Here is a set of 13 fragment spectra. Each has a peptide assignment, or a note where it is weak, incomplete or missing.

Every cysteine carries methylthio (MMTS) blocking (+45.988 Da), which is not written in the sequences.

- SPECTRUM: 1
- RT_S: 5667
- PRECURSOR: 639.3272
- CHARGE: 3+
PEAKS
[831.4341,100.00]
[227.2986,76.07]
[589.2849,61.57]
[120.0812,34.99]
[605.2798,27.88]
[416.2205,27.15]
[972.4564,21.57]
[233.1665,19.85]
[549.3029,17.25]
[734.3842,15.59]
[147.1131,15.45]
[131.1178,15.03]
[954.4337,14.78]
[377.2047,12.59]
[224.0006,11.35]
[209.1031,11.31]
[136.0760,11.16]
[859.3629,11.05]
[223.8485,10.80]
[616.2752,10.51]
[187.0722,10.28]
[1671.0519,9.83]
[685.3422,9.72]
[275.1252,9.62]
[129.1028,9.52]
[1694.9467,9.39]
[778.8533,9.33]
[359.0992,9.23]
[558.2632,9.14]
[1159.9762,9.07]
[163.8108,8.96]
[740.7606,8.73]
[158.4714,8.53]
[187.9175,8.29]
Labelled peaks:
* 549.3029 = y_5
* 734.3842 = y_7
* 831.4341 = y_8
* 416.2205 = y_8^2+
* 187.0722 = b_2
* 616.2752 = b_6
* 859.3629 = b_8
* 972.4564 = b_9
* 954.4337 = b_9-H2O
Candidate: GEGMQLDQLIPNASLSSR (90%)
Intensity explained: 35%

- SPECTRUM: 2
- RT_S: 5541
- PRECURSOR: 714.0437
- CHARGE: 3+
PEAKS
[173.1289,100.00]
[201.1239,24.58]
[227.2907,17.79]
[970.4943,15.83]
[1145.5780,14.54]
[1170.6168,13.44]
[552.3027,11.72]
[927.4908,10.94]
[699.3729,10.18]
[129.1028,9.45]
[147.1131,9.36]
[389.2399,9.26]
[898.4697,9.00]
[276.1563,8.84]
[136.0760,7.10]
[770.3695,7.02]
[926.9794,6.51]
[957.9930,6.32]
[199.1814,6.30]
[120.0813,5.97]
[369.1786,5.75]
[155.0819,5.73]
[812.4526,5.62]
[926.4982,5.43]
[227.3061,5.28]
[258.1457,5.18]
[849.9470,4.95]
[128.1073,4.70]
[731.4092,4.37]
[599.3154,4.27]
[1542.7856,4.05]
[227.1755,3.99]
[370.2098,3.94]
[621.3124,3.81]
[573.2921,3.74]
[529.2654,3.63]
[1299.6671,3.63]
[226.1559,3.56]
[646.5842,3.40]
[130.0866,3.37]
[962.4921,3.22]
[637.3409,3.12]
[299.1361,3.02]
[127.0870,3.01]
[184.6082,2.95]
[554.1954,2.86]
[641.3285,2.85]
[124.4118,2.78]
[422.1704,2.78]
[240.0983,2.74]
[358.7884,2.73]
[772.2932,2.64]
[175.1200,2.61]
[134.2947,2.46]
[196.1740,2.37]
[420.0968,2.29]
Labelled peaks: no ion series assigned
Candidate: none found

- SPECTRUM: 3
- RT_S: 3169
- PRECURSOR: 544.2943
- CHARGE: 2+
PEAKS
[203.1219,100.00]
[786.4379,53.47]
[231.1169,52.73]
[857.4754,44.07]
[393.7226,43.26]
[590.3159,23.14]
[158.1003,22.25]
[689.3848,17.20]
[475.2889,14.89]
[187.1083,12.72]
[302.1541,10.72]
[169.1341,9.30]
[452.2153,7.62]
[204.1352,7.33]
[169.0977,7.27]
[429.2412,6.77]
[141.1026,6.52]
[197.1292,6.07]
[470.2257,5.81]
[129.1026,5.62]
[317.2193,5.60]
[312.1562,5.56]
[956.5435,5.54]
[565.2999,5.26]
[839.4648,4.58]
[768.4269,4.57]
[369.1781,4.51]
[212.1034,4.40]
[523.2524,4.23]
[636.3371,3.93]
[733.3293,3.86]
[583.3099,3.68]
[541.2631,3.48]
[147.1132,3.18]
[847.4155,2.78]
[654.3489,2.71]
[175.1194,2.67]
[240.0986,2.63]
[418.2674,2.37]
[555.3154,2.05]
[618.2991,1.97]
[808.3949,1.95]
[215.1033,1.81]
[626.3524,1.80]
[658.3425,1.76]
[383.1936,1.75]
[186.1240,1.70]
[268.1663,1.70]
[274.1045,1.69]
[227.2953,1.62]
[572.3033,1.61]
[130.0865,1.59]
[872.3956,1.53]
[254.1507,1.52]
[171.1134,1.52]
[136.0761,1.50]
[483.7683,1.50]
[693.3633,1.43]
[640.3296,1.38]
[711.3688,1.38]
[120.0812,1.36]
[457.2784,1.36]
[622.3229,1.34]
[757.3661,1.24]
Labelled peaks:
* 147.1132 = y_1
* 618.2991 = y_5
* 733.3293 = y_6
* 129.1026 = y_1-H2O
* 130.0865 = y_1-NH3
Candidate: KILDENMPK (30%)

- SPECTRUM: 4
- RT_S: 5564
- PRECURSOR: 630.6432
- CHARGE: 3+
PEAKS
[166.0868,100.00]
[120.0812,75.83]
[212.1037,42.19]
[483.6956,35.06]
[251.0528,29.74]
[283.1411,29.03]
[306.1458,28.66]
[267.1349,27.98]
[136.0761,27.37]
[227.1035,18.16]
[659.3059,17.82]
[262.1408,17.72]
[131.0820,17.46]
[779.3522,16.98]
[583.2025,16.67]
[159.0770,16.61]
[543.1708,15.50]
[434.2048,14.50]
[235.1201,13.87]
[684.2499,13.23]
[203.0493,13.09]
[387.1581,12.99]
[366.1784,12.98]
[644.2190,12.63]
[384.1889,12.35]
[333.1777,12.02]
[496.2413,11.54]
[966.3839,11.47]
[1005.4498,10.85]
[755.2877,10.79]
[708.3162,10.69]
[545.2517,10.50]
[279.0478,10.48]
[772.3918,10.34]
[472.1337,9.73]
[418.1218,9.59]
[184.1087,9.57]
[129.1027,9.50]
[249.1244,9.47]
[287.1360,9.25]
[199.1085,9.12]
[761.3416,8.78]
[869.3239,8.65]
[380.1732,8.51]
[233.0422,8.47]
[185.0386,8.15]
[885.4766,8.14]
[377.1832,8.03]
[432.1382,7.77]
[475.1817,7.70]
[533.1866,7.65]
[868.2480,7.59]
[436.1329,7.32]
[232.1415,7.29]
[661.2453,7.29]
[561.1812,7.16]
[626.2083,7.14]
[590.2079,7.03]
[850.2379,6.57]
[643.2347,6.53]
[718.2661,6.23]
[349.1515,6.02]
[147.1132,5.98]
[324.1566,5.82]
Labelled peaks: no ion series assigned
Candidate: unassigned

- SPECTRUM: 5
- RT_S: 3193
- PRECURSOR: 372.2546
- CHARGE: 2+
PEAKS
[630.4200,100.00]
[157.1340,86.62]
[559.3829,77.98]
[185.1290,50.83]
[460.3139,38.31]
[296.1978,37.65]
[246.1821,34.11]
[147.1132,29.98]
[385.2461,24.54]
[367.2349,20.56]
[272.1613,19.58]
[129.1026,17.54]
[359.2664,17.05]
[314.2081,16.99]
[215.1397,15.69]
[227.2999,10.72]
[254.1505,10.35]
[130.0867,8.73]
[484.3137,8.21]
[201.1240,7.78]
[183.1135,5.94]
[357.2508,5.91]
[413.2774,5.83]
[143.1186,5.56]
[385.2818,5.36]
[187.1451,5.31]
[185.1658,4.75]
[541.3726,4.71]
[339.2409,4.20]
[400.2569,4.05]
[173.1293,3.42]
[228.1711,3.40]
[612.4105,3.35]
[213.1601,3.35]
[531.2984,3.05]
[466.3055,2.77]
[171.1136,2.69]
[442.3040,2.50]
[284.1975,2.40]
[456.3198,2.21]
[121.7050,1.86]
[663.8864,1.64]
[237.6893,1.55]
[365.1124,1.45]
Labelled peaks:
* 147.1132 = y_1
* 246.1821 = y_2
* 359.2664 = y_3
* 460.3139 = y_4
* 559.3829 = y_5
* 630.4200 = y_6
* 185.1290 = b_2
* 284.1975 = b_3
* 385.2461 = b_4
* 129.1026 = y_1-H2O
* 130.0867 = y_1-NH3
* 228.1711 = y_2-H2O
* 442.3040 = y_4-H2O
* 541.3726 = y_5-H2O
* 612.4105 = y_6-H2O
* 367.2349 = b_4-H2O
* 157.1340 = a_2
* 357.2508 = a_4
* 143.1186 = AV-CO internal
* 171.1136 = AV internal
* 173.1293 = VT-CO internal
* 183.1135 = VT-H2O internal
* 185.1658 = LV-CO internal
* 187.1451 = TL-CO internal
* 201.1240 = VT internal
* 213.1601 = LV internal
* 215.1397 = TL internal
* 254.1505 = AVT-H2O internal
* 272.1613 = AVT internal
* 296.1978 = VTL-H2O internal
* 314.2081 = VTL internal
* 413.2774 = VTLV internal
Candidate: LAVTLVK (95%)
Intensity explained: 93%

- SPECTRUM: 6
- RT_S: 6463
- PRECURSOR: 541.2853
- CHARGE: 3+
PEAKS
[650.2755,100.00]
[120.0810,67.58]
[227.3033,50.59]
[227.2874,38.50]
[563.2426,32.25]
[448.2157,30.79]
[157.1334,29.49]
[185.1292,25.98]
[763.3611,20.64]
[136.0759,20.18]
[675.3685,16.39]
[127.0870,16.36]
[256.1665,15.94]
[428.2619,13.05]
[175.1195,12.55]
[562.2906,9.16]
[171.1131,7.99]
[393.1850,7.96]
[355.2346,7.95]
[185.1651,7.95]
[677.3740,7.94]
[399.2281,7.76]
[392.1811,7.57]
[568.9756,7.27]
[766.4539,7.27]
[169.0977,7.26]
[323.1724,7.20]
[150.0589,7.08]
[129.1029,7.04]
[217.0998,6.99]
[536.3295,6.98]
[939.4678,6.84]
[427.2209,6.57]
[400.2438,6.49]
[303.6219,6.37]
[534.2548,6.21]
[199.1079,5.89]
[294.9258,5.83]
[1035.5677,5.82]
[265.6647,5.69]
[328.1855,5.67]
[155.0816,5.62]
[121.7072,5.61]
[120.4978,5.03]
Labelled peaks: no ion series assigned
Candidate: unidentified

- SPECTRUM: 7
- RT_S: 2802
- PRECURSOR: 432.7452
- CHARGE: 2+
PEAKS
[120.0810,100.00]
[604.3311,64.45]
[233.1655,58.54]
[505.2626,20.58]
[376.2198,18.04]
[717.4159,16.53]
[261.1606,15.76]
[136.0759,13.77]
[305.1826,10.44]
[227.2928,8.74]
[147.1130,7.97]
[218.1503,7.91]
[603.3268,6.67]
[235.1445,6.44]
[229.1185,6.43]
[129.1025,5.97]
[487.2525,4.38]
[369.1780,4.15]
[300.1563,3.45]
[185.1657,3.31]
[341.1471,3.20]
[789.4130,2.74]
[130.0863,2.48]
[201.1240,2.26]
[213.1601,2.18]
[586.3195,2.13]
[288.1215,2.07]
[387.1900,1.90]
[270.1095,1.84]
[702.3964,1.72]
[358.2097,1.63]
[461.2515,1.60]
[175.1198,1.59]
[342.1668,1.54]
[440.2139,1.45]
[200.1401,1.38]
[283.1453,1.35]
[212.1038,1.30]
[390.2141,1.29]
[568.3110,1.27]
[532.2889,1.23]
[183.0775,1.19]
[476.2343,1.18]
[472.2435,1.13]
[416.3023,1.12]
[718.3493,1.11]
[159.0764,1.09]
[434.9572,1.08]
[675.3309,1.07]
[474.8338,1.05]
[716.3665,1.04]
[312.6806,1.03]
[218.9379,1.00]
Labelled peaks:
* 147.1130 = y_1
* 218.1503 = y_2
* 305.1826 = y_3
* 376.2198 = y_4
* 505.2626 = y_5
* 604.3311 = y_6
* 717.4159 = y_7
* 261.1606 = b_2
* 129.1025 = y_1-H2O
* 130.0863 = y_1-NH3
* 200.1401 = y_2-H2O
* 201.1240 = y_2-NH3
* 358.2097 = y_4-H2O
* 487.2525 = y_5-H2O
* 586.3195 = y_6-H2O
* 233.1655 = a_2
* 159.0764 = AS internal
* 185.1657 = LV-CO internal
* 213.1601 = LV internal
* 229.1185 = VE internal
* 270.1095 = EAS-H2O internal
* 288.1215 = EAS internal
* 300.1563 = VEA internal
* 387.1900 = VEAS internal
* 120.0810 = imm. F
Candidate: FLVEASAK (90%); alternatively FIVEAASK (10%)
The fragments do not clearly separate these candidates.
Intensity explained: 83%

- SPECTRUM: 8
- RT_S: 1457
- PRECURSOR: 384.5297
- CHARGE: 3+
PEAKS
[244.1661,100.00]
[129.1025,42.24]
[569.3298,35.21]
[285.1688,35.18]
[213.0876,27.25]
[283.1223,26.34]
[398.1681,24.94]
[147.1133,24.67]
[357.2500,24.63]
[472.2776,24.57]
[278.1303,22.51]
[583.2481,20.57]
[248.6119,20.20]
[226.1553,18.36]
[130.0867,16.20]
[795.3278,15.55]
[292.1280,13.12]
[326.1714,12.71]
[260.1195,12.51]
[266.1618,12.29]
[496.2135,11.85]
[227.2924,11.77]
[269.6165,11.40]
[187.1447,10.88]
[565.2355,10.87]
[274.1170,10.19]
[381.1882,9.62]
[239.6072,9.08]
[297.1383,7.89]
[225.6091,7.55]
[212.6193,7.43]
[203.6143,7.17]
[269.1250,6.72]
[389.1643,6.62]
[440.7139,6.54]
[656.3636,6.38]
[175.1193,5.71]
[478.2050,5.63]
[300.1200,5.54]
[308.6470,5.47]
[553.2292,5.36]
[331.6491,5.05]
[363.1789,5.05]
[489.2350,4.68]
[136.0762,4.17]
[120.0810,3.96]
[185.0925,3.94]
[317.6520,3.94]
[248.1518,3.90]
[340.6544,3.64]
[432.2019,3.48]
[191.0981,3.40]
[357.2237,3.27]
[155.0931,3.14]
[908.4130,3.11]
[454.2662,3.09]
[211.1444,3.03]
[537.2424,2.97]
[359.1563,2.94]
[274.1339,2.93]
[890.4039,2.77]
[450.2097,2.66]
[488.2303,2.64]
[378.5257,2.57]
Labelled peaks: no ion series assigned
Candidate: none found

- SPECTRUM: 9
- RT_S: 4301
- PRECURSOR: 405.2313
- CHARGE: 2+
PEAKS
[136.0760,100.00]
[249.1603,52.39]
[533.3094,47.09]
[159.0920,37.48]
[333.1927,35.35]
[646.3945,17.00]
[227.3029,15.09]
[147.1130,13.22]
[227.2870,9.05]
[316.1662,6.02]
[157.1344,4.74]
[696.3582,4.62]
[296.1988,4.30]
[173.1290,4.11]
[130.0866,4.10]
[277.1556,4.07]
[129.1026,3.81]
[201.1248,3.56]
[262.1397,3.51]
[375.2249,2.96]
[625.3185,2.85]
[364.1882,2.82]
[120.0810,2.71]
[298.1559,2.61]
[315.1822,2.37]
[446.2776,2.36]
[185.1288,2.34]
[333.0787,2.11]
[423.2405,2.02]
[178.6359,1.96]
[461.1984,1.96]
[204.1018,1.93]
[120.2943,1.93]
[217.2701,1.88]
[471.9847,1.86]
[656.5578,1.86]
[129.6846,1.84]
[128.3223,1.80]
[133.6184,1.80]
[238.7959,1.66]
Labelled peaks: no ion series assigned
Candidate: no peptide assigned

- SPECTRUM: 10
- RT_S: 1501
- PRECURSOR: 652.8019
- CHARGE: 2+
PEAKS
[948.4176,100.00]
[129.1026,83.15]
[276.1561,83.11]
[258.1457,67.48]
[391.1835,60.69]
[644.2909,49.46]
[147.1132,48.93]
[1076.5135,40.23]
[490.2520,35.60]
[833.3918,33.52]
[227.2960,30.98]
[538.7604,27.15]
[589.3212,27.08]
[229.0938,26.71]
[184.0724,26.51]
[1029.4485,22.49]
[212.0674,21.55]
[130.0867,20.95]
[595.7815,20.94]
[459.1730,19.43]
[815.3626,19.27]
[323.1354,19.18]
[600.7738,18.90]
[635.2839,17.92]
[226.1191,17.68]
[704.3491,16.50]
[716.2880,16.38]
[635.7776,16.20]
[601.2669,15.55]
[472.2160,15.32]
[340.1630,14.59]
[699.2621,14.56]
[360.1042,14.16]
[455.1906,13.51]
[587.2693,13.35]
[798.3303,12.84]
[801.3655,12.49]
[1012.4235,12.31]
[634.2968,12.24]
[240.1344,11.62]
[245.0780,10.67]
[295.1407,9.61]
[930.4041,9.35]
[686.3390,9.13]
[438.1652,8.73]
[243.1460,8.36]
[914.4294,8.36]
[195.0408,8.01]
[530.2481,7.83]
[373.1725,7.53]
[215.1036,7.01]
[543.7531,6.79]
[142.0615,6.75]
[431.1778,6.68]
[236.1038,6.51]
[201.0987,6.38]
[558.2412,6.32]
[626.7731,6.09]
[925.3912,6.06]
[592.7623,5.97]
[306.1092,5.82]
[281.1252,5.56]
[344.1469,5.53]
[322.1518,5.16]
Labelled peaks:
* 147.1132 = y_1
* 276.1561 = y_2
* 391.1835 = y_3
* 490.2520 = y_4
* 589.3212 = y_5
* 704.3491 = y_6
* 833.3918 = y_7
* 948.4176 = y_8
* 1076.5135 = y_9
* 538.7604 = y_9^2+
* 595.7815 = y_10^2+
* 229.0938 = b_2
* 472.2160 = b_4
* 716.2880 = b_6
* 815.3626 = b_7
* 914.4294 = b_8
* 1029.4485 = b_9
* 129.1026 = y_1-H2O
* 130.0867 = y_1-NH3
* 258.1457 = y_2-H2O
* 373.1725 = y_3-H2O
* 686.3390 = y_6-H2O
* 930.4041 = y_8-H2O
* 530.2481 = y_9-NH3^2+
* 587.2693 = y_10-NH3^2+
* 212.0674 = b_2-NH3
* 340.1630 = b_3-NH3
* 455.1906 = b_4-NH3
* 699.2621 = b_6-NH3
* 798.3303 = b_7-NH3
* 1012.4235 = b_9-NH3
* 201.0987 = a_2
* 644.2909 = p-NH3^2+
* 215.1036 = DV internal
* 243.1460 = NK internal
* 245.0780 = DE internal
* 344.1469 = EDV internal
* 360.1042 = DED internal
* 459.1730 = DEDV internal
Candidate: NNKDEDVVDEK (99%)
Intensity explained: 78%

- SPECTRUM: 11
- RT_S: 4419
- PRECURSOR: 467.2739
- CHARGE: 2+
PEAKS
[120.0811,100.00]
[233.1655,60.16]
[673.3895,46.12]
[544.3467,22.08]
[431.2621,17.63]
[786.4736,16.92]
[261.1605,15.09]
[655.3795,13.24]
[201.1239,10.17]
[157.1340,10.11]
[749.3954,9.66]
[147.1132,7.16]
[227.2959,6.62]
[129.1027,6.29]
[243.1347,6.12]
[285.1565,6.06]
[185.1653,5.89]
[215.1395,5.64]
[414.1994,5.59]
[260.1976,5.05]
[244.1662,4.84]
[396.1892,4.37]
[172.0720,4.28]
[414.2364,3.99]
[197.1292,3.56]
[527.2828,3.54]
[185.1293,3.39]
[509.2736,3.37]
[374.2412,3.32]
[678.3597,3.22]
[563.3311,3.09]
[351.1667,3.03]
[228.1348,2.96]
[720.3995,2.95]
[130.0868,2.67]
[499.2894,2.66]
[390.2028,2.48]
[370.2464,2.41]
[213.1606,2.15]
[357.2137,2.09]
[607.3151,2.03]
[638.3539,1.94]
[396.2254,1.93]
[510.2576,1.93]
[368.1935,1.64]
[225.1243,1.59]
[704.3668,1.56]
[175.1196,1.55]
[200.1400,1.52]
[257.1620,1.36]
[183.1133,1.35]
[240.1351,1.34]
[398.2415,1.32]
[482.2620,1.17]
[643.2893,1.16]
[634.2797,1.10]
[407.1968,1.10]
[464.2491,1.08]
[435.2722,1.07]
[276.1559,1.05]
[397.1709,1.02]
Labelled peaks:
* 147.1132 = y_1
* 260.1976 = y_2
* 374.2412 = y_3
* 431.2621 = y_4
* 544.3467 = y_5
* 673.3895 = y_6
* 786.4736 = y_7
* 261.1605 = b_2
* 390.2028 = b_3
* 129.1027 = y_1-H2O
* 130.0868 = y_1-NH3
* 357.2137 = y_3-NH3
* 414.2364 = y_4-NH3
* 655.3795 = y_6-H2O
* 233.1655 = a_2
* 172.0720 = GN internal
* 200.1400 = NL-CO internal
* 215.1395 = LE-CO internal
* 225.1243 = LE-H2O internal
* 228.1348 = NL internal
* 243.1347 = LE internal
* 285.1565 = IGN internal
* 398.2415 = IGNL internal
* 414.1994 = EIGN internal
* 120.0811 = imm. F
Candidate: FLEIGNLK (98%)
Intensity explained: 76%

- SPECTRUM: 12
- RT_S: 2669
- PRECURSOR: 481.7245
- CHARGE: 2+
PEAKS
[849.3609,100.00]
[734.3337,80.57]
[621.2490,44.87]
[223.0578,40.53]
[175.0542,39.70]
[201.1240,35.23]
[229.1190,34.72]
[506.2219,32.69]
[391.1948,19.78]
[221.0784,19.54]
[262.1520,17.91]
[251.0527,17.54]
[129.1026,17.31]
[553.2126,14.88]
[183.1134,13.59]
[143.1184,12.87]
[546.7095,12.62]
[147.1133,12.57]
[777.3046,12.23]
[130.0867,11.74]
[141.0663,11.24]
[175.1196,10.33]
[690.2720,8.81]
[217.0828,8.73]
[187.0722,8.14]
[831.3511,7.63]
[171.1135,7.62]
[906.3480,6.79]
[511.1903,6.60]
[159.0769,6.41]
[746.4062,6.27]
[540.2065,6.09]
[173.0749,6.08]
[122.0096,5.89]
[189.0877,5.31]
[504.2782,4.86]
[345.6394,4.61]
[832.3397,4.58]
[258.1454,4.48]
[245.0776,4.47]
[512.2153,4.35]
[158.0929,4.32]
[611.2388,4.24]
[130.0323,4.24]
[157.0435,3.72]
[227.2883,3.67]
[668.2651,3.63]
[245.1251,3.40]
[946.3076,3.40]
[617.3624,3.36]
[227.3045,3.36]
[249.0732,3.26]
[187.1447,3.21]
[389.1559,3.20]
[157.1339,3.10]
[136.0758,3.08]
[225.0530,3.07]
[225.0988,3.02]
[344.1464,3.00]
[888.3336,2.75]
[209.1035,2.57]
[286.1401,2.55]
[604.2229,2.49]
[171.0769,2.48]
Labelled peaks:
* 175.1196 = y_1
* 262.1520 = y_2
* 391.1948 = y_3
* 506.2219 = y_4
* 621.2490 = y_5
* 734.3337 = y_6
* 849.3609 = y_7
* 229.1190 = b_2
* 158.0929 = y_1-NH3
* 245.1251 = y_2-NH3
* 604.2229 = y_5-NH3
* 831.3511 = y_7-H2O
* 832.3397 = y_7-NH3
* 201.1240 = a_2
* 189.0877 = ES-CO internal
* 217.0828 = ES internal
* 245.0776 = DE internal
* 344.1464 = DLD internal
Candidate: IDLDDESR (99%)
Intensity explained: 52%

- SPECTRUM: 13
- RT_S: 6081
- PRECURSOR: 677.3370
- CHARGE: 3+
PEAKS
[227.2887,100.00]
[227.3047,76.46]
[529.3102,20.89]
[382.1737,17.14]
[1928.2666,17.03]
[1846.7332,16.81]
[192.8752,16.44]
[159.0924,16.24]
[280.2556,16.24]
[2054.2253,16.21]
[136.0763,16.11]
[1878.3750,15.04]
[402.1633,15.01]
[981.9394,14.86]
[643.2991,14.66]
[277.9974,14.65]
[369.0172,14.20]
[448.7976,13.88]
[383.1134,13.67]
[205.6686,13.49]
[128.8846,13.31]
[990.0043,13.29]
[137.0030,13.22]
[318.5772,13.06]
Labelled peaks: no ion series assigned
Candidate: unassigned

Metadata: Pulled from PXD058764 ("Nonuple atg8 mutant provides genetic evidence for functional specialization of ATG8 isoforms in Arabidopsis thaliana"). Origin (species): Arabidopsis thaliana. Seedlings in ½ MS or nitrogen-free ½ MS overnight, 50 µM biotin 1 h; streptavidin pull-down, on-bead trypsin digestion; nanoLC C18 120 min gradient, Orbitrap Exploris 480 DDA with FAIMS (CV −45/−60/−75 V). Experimental condition: strain: Col-0; material: seedlings, 7-day-old; extract: streptavidin pull-down of biotinylated proteins, on-bead trypsin digest. Protease for the digest: trypsin. Fragmentation was carried out by HCD, with Orbitrap Exploris 480 as the instrument.